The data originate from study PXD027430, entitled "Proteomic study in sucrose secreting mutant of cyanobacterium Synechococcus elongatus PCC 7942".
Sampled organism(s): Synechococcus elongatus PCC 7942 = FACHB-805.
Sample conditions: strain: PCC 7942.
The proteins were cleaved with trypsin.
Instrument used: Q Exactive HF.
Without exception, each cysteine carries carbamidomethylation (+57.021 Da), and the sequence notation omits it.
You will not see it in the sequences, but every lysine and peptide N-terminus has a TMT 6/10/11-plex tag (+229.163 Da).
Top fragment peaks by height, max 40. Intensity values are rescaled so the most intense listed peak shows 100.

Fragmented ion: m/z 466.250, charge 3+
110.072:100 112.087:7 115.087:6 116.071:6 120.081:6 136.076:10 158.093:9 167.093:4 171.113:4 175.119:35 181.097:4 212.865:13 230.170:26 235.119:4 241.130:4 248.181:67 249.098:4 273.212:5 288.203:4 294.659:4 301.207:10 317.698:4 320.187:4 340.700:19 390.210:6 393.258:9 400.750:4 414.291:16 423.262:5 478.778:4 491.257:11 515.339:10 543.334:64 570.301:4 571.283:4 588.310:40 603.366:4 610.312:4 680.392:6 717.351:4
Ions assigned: {"175.119": "y1", "390.210": "y3", "491.257": "y4", "588.310": "y5", "294.659": "y5++", "717.351": "y6", "301.207": "b1", "414.291": "b2", "543.334": "b3", "680.392": "b4", "340.700": "b4++", "158.093": "y1-NH3", "570.301": "y5-H2O", "571.283": "y5-NH3", "273.212": "a1", "515.339": "a3", "110.072": "Imm-H", "112.087": "Imm-R-NH3", "230.170": "tag ion"}
Potential peptides:
#1 ALEHEPTSQR [99%]
Modified residues: only the fixed ones
Calculated monoisotopic mass: 1395.7309 Da
Intensity explained: 68%
Observed mass: 1395.728 Da
Order taken from the database: S8-Q9